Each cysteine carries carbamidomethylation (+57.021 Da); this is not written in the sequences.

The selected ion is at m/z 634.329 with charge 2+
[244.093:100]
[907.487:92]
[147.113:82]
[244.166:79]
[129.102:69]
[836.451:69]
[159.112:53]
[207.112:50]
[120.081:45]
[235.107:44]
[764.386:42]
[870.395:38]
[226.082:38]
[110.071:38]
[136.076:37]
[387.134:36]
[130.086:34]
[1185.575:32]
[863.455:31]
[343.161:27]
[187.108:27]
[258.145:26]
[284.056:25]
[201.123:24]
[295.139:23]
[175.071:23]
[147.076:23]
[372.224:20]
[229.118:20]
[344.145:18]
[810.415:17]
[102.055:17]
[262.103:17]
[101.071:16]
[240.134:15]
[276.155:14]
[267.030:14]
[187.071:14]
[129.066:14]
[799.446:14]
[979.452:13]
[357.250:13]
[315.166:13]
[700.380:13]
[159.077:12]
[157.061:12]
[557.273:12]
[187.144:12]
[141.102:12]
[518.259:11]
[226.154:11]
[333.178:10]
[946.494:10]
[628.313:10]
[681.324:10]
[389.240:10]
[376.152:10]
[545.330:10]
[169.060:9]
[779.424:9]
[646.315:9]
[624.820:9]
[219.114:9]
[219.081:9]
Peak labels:
147.113,y1
244.166,y2
357.250,y3
545.330,y5
779.424,y7
836.451,y8
907.487,y9
175.071,b2
262.103,b3
129.102,y1-18
130.086,y1-17
226.154,y2-18
157.061,b2-18
244.093,b3-18
343.161,b4-18
147.076,a2
240.134,SVA-18 internal
258.145,SVA internal
315.166,SVAG internal
120.081,immonium F
Plausible peptides:
* SSSVAGSFSTLPK (confidence 0.99)
Mods: none
Molecular formula: C55H90N14O20
Bond coverage: 9 of 12
Species: Danio rerio
Measured neutral mass: 1266.643 Da
Order not fixed by the main ion series: S7-F8, S9-T10

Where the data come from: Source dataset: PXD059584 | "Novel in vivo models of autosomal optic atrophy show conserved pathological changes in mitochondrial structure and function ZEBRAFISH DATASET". The sample was obtained from Danio rerio. The study tests how loss of Opa1, the gene behind autosomal optic atrophy, affects mitochondrial proteins in vivo, using zebrafish opa1 crispant larvae. Heads of opa1 crispant and buffer-injected control larvae at about 123 hours post fertilisation were compared by label-free proteomics. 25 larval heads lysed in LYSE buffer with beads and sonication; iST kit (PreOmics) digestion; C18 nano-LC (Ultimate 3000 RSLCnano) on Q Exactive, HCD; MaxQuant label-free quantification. Sample conditions: material: larval heads. Proteins were proteolysed with trypsin. Acquisition was done on Q Exactive. These are deconvoluted peaks, so an ion of higher charge, the precursor included, can appear at its 1+ m/z.